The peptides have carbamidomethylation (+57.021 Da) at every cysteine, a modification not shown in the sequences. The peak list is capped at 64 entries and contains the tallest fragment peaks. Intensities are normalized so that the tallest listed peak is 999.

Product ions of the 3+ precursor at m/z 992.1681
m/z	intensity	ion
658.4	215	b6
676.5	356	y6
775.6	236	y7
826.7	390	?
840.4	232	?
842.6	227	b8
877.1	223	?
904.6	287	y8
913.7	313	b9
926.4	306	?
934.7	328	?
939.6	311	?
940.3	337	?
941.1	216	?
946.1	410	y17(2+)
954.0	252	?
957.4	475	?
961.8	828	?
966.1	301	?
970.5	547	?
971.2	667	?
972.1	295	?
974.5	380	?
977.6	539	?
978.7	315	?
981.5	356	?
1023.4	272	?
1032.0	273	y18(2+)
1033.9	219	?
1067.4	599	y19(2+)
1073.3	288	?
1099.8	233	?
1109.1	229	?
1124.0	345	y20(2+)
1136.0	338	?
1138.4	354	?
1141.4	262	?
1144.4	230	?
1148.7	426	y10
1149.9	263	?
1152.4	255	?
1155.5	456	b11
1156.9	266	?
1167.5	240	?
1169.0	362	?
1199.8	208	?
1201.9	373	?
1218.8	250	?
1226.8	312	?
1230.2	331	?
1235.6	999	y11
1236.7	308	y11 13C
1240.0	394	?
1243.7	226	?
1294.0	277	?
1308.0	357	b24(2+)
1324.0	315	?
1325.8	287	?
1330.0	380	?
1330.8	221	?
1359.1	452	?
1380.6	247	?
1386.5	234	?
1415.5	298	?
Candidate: SNLTLEAIAK(carb)AENLEVSDEEVDAELTK
ID confidence: very likely, 90%
Monoisotopic mass: 2973.4666 Da
Intensity explained: 27%
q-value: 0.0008
Source protein: Trigger factor (tig, P80698)
Organism: Bacillus subtilis

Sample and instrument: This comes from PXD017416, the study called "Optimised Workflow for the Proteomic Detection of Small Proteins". Source species: Bacillus subtilis subsp. subtilis str. 168. Sample conditions: strain: 168 trp+; material: cells; extract: Lys-C digest; method: LTQ Orbitrap Elite, CID. MS/MS fragmentation: CID. Fragment tolerance: 0.5 m/z.